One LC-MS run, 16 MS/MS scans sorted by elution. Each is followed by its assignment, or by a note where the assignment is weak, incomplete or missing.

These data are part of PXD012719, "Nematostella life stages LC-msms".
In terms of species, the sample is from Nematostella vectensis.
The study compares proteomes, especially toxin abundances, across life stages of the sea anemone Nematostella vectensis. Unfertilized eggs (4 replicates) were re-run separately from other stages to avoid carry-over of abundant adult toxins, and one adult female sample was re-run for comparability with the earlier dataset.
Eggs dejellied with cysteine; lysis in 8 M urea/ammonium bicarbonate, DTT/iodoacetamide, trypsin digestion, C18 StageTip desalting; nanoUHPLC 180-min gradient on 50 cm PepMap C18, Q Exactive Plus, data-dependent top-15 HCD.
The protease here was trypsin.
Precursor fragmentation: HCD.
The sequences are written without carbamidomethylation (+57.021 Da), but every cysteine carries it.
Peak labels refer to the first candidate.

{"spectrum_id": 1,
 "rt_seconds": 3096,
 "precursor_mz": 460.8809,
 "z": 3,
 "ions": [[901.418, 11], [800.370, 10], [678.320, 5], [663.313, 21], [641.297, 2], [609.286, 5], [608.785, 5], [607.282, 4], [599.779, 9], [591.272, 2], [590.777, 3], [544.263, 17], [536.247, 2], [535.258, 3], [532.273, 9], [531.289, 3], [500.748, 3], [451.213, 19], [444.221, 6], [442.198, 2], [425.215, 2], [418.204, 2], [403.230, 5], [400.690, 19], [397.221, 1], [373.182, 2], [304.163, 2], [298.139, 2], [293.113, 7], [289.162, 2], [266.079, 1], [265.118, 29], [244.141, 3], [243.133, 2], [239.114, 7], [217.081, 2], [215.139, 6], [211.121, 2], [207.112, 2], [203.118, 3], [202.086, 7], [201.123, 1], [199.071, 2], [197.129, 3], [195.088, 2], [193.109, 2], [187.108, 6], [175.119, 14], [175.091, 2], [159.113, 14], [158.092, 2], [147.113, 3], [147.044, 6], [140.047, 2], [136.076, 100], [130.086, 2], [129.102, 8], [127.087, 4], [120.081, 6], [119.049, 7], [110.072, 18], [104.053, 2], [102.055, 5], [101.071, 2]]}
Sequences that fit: no peptide assigned

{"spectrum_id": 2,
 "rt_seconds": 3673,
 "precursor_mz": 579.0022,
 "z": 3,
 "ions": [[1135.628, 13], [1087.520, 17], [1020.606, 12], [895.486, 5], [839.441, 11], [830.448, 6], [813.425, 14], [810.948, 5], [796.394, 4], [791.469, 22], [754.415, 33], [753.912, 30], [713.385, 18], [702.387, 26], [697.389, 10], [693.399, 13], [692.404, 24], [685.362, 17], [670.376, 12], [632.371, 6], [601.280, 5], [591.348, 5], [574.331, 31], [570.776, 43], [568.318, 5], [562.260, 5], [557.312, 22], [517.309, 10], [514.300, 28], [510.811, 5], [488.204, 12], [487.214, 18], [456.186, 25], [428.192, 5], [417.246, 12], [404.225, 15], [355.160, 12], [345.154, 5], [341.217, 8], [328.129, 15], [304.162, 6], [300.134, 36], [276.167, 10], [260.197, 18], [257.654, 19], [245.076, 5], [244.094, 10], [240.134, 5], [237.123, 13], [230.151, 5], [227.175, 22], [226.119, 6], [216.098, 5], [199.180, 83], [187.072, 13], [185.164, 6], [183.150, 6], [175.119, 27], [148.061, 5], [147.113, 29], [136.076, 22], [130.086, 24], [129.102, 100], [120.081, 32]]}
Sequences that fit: unidentified

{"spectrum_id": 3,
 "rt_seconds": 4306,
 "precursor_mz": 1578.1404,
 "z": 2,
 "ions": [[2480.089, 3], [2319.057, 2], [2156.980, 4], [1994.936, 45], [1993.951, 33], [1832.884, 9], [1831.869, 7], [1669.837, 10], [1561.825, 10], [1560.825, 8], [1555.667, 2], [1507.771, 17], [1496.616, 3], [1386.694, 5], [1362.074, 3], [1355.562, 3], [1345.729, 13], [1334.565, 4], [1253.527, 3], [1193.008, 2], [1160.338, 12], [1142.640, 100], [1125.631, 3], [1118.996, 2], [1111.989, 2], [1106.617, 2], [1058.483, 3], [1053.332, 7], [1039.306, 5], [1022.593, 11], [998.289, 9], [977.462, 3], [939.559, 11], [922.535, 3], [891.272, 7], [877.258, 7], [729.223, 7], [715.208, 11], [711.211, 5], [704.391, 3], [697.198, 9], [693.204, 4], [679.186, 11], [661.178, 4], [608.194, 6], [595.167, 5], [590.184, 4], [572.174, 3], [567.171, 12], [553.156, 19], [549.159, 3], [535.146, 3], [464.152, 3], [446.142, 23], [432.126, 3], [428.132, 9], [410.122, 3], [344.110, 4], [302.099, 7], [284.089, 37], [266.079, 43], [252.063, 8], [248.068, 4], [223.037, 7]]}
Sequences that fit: unassigned

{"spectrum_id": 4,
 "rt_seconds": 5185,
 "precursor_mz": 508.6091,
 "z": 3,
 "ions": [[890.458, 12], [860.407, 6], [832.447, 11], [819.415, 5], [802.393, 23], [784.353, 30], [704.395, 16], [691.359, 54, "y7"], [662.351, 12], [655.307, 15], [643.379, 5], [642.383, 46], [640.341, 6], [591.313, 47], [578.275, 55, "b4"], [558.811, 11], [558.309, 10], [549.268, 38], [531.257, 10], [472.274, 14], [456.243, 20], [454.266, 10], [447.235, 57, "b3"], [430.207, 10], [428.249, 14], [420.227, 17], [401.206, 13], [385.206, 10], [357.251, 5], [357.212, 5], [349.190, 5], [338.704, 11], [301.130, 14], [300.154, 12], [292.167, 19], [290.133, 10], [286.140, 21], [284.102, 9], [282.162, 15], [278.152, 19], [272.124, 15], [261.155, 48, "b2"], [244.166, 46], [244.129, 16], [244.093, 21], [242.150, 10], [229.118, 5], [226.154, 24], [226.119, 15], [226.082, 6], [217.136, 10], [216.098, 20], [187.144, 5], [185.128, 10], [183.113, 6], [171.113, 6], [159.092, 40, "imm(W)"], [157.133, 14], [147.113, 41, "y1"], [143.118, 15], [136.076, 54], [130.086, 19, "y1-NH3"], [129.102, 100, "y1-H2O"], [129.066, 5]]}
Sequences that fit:
- FLWMVRIGGSTEK (prob. 0.45)

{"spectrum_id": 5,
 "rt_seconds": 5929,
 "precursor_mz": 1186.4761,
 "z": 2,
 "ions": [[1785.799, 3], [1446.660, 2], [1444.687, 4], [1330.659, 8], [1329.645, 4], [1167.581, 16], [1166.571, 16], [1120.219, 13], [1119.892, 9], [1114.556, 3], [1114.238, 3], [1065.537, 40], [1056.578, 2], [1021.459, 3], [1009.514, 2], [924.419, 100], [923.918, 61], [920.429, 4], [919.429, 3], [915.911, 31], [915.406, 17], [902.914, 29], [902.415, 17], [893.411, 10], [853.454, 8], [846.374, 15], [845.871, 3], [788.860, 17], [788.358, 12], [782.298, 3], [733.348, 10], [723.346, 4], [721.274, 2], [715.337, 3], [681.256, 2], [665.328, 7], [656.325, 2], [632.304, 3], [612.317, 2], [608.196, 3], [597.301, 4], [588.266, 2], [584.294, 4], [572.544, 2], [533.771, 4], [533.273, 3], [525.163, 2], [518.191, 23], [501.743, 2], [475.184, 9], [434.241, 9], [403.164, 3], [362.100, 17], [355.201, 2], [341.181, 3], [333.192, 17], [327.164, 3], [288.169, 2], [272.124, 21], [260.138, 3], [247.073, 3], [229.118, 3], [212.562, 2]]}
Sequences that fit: not identified

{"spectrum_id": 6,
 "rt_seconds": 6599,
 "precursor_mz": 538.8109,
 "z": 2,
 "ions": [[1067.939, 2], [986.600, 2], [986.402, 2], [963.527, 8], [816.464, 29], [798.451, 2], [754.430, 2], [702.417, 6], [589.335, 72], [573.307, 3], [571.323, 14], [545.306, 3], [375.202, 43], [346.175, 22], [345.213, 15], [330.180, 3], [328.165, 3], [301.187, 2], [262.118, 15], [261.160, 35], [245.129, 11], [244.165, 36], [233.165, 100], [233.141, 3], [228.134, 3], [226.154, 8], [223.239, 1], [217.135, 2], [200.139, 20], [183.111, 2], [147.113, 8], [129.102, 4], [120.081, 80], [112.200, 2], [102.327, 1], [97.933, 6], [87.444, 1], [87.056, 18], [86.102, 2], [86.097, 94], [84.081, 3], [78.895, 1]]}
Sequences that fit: none found

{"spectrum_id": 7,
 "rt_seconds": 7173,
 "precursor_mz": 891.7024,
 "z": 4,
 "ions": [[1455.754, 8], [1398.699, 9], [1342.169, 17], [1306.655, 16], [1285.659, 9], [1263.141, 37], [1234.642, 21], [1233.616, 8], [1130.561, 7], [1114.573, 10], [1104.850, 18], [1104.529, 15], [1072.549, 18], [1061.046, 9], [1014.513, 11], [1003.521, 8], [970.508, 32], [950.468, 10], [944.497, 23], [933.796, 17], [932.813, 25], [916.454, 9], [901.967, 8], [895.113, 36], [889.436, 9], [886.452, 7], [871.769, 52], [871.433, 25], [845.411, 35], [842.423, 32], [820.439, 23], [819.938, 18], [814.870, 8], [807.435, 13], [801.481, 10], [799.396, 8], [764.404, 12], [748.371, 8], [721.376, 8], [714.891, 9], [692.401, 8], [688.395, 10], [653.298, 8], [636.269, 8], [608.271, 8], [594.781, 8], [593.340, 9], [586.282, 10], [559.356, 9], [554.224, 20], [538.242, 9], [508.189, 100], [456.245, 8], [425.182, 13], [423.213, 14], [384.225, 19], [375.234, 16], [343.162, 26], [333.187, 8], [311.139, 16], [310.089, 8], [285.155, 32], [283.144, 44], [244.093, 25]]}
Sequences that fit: unknown

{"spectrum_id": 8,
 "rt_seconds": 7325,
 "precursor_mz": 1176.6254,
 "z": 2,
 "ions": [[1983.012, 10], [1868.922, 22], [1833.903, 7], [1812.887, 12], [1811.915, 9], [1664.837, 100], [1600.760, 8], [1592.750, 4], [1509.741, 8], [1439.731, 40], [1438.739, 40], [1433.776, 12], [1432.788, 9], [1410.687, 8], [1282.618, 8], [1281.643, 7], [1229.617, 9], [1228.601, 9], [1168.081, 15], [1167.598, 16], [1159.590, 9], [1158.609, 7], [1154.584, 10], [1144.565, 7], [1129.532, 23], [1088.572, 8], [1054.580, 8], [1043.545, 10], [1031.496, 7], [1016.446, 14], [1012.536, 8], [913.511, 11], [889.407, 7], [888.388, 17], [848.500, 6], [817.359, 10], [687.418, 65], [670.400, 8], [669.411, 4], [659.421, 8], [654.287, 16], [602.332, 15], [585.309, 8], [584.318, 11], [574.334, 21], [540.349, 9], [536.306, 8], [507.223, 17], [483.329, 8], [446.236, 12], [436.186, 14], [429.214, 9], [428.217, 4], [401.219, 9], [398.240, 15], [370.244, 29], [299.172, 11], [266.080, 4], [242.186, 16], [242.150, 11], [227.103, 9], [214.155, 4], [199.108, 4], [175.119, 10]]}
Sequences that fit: unknown

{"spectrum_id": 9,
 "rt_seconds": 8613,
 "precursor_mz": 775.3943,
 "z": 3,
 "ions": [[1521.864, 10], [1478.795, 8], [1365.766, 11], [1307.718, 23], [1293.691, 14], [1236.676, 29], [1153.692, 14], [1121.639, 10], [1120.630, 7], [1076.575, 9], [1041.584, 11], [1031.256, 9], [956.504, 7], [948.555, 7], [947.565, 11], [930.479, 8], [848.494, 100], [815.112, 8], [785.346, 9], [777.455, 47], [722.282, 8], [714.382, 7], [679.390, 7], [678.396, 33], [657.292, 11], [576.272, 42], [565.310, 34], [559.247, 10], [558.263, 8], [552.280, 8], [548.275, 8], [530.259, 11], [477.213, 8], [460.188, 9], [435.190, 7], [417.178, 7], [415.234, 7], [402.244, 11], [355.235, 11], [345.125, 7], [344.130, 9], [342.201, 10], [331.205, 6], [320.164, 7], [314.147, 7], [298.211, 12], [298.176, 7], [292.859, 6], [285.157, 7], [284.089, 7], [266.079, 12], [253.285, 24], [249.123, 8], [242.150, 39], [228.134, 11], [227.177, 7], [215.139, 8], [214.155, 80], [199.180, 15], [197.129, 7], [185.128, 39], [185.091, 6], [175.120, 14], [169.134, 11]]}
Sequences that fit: unidentified

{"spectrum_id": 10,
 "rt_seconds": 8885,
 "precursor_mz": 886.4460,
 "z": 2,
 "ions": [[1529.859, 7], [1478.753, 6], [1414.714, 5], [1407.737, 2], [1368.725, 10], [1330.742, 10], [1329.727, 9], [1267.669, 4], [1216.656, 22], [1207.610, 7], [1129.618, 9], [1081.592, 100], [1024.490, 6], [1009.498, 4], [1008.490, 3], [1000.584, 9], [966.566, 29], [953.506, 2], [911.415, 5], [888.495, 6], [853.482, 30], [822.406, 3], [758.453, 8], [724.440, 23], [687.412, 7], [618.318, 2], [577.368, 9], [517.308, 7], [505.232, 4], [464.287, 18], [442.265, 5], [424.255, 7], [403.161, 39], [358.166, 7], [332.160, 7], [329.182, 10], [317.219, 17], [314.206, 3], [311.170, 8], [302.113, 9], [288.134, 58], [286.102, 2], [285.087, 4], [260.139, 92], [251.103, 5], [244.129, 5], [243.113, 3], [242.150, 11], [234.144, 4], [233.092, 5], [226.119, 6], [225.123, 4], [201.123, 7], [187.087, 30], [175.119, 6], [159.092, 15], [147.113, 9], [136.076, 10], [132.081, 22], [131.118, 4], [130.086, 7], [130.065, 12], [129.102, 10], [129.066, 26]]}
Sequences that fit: unassigned

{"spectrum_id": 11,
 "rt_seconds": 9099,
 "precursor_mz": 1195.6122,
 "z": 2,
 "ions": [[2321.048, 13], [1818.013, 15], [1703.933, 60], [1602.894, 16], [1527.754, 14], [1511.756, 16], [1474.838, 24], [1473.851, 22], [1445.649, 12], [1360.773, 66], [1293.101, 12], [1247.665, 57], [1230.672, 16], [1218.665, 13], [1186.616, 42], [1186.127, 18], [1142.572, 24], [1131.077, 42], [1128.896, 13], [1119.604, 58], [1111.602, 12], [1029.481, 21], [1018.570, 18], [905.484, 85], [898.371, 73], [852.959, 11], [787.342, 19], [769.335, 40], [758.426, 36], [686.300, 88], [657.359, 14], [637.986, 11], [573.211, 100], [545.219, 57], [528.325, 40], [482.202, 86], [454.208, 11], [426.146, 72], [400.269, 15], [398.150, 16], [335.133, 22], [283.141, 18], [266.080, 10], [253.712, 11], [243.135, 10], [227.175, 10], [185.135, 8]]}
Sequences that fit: no peptide assigned

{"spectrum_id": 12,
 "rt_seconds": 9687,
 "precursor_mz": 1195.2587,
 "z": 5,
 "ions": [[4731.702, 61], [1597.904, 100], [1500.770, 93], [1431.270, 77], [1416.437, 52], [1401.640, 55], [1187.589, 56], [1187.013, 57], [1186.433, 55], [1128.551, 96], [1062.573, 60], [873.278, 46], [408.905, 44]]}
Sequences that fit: unidentified

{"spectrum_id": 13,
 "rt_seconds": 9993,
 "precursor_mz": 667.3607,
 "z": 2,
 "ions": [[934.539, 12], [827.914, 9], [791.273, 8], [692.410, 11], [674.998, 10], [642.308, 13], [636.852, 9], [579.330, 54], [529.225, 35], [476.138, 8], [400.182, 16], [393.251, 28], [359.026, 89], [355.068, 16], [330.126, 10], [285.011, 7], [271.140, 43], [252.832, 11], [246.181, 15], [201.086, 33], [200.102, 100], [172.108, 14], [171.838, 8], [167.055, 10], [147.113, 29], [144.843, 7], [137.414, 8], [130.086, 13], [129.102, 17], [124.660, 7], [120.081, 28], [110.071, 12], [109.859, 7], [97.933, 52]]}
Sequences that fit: not identified

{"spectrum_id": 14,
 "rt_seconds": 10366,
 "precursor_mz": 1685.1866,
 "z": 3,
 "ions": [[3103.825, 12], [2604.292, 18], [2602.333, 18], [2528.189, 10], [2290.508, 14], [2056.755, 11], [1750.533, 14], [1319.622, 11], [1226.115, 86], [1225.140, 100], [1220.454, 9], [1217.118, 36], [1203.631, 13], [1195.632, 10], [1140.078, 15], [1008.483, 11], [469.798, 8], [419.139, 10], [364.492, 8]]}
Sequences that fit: no reliable match

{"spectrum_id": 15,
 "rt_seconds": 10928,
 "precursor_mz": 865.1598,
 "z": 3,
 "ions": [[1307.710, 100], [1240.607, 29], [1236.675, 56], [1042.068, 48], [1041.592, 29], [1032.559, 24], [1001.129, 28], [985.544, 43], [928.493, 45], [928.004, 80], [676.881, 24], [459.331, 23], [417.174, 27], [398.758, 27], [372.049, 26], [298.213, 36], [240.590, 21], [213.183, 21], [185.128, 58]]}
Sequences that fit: no peptide assigned

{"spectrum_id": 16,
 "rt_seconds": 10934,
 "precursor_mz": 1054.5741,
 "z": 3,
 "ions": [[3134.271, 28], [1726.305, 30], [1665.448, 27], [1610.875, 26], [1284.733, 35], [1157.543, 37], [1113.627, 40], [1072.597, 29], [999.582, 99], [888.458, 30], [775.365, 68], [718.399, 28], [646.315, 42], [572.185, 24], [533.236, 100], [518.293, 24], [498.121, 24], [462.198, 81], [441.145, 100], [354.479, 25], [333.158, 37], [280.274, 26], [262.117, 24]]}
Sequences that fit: none found